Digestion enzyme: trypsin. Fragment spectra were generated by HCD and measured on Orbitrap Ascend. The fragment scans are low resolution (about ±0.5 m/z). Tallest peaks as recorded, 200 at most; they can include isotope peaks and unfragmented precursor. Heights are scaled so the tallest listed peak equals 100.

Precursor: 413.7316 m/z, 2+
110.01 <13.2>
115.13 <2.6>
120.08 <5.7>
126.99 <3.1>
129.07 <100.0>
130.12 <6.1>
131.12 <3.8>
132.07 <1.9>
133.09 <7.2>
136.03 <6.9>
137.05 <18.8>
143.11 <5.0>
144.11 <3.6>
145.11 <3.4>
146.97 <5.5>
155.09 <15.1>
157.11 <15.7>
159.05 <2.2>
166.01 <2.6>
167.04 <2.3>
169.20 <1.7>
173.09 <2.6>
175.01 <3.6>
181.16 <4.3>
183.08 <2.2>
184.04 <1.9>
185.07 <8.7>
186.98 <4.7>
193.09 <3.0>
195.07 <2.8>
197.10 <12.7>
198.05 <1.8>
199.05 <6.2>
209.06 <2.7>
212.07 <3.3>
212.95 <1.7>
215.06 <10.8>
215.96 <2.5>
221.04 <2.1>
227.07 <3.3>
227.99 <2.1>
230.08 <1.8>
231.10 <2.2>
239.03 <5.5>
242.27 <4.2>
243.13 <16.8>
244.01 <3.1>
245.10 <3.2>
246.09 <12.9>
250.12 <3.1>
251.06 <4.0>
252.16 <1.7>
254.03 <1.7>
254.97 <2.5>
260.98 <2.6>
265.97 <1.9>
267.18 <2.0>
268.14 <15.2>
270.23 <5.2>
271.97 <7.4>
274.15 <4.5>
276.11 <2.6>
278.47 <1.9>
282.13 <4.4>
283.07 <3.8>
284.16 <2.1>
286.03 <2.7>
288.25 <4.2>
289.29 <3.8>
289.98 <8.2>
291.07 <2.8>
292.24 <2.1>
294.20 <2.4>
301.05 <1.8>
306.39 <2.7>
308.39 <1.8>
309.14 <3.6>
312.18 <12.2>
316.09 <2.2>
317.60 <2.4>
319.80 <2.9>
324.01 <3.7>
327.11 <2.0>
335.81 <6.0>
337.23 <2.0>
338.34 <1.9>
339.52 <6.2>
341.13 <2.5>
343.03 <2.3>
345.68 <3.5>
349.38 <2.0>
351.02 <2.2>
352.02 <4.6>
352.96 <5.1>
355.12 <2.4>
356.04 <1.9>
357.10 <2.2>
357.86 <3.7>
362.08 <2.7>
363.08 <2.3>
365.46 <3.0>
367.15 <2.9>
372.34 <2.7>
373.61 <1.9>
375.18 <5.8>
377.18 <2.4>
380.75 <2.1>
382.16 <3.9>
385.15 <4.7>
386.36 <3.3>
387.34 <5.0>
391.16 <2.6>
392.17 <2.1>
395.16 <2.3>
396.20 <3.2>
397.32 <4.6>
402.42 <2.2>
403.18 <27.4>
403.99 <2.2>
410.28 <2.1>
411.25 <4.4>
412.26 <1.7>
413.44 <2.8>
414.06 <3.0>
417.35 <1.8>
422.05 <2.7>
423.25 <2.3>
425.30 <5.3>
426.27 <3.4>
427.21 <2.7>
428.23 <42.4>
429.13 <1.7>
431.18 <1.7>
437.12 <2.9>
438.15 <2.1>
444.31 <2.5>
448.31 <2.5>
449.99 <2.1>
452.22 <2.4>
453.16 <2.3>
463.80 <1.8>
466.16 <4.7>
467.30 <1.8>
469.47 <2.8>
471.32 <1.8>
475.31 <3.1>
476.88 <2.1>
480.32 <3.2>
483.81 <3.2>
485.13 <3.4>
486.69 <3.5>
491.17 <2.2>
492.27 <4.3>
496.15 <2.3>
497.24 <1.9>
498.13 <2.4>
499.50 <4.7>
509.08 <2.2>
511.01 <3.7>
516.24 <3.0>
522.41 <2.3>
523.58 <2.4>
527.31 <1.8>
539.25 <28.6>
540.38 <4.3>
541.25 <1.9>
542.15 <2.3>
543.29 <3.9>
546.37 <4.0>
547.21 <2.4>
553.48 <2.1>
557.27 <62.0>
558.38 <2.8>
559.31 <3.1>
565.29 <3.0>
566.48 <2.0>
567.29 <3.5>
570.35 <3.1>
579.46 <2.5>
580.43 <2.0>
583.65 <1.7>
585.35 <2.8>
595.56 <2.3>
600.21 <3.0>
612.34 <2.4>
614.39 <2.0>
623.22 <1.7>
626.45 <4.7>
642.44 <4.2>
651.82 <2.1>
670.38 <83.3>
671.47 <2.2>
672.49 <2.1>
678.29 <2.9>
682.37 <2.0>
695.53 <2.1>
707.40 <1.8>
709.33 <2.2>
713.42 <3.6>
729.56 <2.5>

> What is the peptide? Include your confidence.
GVIEC[+57.0215]LK[+8.0142], 0.99

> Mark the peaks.
- a2, 129.07
- y1-H2O, 137.05
- y1, 155.09
- b2, 157.11
- y2, 268.14
- y3, 428.23
- y3 iso1, 429.13
- y4-H2O, 539.25
- y4-H2O iso1, 540.38
- y4, 557.27
- y4 iso1, 558.38
- y5, 670.38
- y5 iso1, 671.47

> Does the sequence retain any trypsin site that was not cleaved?
No, none.

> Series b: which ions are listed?
b2.

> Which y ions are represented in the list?
y1, y2, y3, y4 and y5.

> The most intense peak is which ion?
It is a2 at m/z 129.07: the first 2 residues (GV), charge 1+, minus CO.